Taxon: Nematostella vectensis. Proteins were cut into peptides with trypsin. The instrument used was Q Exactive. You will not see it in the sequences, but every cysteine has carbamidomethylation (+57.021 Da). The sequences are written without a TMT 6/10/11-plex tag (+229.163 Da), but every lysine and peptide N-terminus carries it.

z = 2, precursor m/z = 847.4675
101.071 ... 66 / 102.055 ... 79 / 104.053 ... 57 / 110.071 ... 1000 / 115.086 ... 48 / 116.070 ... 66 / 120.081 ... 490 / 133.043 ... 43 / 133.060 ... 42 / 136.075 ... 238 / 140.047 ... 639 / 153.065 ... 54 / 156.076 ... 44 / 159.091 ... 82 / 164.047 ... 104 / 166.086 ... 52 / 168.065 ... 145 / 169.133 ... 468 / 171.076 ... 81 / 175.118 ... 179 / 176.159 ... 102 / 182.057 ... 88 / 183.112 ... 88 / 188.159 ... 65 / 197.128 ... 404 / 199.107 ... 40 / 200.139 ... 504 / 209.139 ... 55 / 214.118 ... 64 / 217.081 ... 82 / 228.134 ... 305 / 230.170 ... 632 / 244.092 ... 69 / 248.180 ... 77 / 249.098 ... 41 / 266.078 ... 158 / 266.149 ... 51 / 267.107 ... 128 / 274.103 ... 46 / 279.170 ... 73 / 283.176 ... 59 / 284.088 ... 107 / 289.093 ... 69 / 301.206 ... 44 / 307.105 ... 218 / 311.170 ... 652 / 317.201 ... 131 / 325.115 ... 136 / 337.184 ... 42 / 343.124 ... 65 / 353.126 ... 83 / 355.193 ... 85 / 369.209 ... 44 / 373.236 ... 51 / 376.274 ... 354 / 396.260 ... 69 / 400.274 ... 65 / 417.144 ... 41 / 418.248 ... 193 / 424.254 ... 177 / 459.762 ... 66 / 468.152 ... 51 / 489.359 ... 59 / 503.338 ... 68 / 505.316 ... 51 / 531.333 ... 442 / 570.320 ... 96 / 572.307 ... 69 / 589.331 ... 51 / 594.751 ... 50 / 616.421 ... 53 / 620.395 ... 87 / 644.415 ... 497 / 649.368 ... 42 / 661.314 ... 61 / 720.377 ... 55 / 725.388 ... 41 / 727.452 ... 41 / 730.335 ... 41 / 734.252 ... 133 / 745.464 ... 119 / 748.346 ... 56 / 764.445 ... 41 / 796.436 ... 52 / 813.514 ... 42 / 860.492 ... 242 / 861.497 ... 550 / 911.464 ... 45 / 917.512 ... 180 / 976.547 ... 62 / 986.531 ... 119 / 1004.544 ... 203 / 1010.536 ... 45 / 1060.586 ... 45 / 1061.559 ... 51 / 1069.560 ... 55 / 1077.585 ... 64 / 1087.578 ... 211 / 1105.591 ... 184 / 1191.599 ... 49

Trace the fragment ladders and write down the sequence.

The precursor appears at m/z 847.4675 with charge 2+; its neutral mass is 1692.920 Da.

y series (read from the C-terminus; start 19.018, water plus a proton):
y1 166.086: +147.068 = F
y2 279.170: +113.084 = L/I
y(n) 589.331: +310.161 = a stretch of undetermined residues
Gap between the last y ion and the whole peptide (MH+): 1104.60 = a stretch of undetermined residues

From the N-terminus, the b series, with one proton (1.007) as its origin:
b1 317.201: +316.194 = S with the terminal +229.16
b2 418.248: +101.047 = T
b3 531.333: +113.085 = L/I
b4 644.415: +113.082 = L/I
b5 745.464: +101.049 = T
b6 860.492: +115.028 = D
b7 917.512: +57.020 = G
b8 1004.544: +87.032 = S
b9 1105.591: +101.047 = T

What the steps support is STLLTDGST[310.161 Da]LF; they leave the rest open. I and L are not distinguished.

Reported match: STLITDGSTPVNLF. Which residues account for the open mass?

PVN weighs 310.164, for the gap of 310.161.
Whole peptide: calculated 1692.914 Da, measured 1692.920.

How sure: 99%
Assignments:
120.081 Imm-F
166.086 y(1)
230.170 intact tag
274.103 internal TDG
279.170 y(2)
311.170 internal PVN
317.201 b(1)
418.248 b(2)
424.254 internal PVNL
503.338 a(3)
531.333 b(3)
572.307 y(5)-17
589.331 y(5)
616.421 a(4)
644.415 b(4)
727.452 b(5)-18
745.464 b(5)
860.492 b(6)
917.512 b(7)
976.547 a(8)
986.531 b(8)-18
1004.544 b(8)
1087.578 b(9)-18
1105.591 b(9)